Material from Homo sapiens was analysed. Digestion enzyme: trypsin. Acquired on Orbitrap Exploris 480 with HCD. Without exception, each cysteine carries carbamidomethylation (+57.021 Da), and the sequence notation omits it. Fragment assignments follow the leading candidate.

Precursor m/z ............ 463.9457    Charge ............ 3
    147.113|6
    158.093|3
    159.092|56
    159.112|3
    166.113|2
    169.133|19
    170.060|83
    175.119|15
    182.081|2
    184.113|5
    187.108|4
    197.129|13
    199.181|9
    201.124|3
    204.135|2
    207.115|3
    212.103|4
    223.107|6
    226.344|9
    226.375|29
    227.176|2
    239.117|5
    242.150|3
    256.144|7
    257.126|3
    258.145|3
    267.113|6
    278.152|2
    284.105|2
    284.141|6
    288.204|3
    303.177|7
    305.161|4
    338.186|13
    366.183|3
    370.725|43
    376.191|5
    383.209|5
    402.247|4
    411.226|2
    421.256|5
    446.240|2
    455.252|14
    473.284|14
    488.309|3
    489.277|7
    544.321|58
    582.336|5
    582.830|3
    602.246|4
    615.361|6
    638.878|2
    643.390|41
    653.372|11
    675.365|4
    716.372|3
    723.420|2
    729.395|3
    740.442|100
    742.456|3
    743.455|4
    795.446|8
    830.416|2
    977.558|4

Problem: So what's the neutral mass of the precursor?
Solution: Taking the proton mass 1.00728 off the m/z and then multiplying by 3 gives 1388.815 Da.

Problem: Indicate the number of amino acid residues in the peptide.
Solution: Peptide length = 13 residues.

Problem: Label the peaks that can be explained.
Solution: 175.119 y1 +R, 303.177 y3 +GA, 402.247 y4 +V, 615.361 y6 +NV, 743.455 y7 +K, 977.558 y9 +AY, 489.277 y9^2+, 582.336 y11^2+ +SV, 638.878 y12^2+ +L, 227.176 b2 +LL, 544.321 b10^2+, 158.093 y1-NH3, 199.181 a2

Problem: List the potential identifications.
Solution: LLSVAYKNVVGAR (prob. 99%)

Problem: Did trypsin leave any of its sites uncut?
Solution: 1; cleavage was missed after K7.

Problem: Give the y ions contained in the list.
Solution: y1, y3, y4, y6, y7, y9, y11 and y12.

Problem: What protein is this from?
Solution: 14-3-3 protein eta (YWHAH, Q04917), residues 44 to 56; the same sequence is also encoded elsewhere (other genes: 3).